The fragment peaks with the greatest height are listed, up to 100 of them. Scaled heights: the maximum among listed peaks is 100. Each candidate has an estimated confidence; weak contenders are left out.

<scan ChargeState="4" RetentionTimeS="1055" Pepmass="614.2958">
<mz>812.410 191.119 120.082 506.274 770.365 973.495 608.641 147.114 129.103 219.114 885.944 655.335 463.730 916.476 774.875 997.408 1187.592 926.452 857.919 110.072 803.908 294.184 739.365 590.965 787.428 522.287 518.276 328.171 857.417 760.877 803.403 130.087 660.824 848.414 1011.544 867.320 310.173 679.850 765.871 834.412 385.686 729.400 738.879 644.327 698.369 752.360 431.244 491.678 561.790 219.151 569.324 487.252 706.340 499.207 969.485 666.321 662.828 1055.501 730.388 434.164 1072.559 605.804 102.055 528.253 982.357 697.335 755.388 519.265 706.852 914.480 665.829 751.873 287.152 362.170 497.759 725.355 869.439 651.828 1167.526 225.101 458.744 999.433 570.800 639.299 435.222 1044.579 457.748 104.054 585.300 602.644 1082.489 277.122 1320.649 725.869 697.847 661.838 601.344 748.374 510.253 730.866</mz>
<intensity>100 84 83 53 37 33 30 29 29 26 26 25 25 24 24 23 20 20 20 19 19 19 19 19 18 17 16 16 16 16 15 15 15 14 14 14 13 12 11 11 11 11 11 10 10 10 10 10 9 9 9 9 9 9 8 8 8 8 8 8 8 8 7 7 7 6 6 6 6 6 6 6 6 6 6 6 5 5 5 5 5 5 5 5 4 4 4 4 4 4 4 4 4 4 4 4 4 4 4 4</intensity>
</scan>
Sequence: MAGHLEGEGDVAFEPGQGAGRPGSK
Est. probability: 0.99
Error: +6.0 ppm
Bond coverage: 12 of 24
Measured neutral mass: 2453.154 Da
Order taken from the database: M1-L5, G7-D10, G16-Q17, G18-A19, G20-P22, G23-S24
Peak identities: {"102.06": "immonium E", "104.05": "immonium M", "110.07": "immonium H", "120.08": "immonium F", "129.10": "y1-H2O", "130.09": "y1-NH3", "147.11": "y1", "457.75": "y10++", "497.76": "y11-NH3++", "499.21": "b10++", "506.27": "y11++", "510.25": "b5", "561.79": "y12-H2O++", "570.80": "y12++", "601.34": "y6", "639.30": "b6", "644.33": "y13++", "679.85": "y14++", "729.40": "y8", "914.48": "y10", "997.41": "b10", "1011.54": "y11", "1082.49": "b22++", "1167.53": "b12"}
Probably mixed in: AFFRPPAEGVDHSHFK (3+), giving b2 219.11, y2 294.18, y3 431.24, y4 518.28, b4 522.29, y5 655.34, y6 770.37, b7 787.43, b8 916.48, y8 926.45, b9 973.50, y9 1055.50, b10 1072.56, b11 1187.59, y12 1320.65

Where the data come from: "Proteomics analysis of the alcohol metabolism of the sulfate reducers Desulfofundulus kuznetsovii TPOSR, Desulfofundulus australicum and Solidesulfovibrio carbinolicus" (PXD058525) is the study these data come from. Conditions of this sample: material: cells; genotype: wild type; treatment: electron donor: ethanol; dose: 20 mM; medium: sulfate basal medium with cobalt and vitamin B12; time: mid-exponential phase. The peptides result from digestion with trypsin. Peptides were fragmented with HCD and the spectra were recorded on Orbitrap Exploris 480.